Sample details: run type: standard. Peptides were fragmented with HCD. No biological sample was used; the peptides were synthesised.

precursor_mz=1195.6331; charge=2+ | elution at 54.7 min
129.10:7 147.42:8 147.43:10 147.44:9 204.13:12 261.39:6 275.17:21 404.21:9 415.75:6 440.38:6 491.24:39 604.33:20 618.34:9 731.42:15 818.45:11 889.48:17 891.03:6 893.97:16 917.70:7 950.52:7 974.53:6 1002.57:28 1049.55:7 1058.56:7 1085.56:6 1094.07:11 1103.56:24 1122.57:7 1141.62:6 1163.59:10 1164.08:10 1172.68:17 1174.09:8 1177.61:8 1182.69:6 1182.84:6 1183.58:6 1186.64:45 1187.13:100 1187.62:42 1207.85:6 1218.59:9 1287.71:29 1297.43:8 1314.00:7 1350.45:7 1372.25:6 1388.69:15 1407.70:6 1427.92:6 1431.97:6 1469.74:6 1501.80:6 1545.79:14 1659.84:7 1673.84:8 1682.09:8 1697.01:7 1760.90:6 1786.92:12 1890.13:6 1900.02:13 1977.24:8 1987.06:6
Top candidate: RFSQVLSALGLDEEQLLSEAGK (0.99)
Modifications: none
Molecular formula: C104H172N28O36
Monoisotopic mass: 2389.2489 Da
Explained intensity: 69%
Bond coverage: 16 of 21
Matched peaks:
1187.13,precursor-NH3(2+)
1186.64,precursor-H2O(2+)
491.24,y5
1287.71,b12
1002.57,b9
1103.56,y10
275.17,y3
604.33,y6
889.48,b8
1172.68,b11
893.97,b16(2+)
1388.69,y13
731.42,b6
1545.79,b14
1900.02,b17
204.13,y2
1786.92,b16
1094.07,b20(2+)
818.45,b7
618.34,b5
1218.59,y11
404.21,y4
1673.84,b15
950.52,b17(2+)
1122.57,b21(2+)
1058.56,b19(2+)
1659.84,y16
129.10,y1-H2O
1049.55,b19-H2O(2+)
1085.56,y10-H2O
1501.80,y14
974.53,y9
1987.06,b18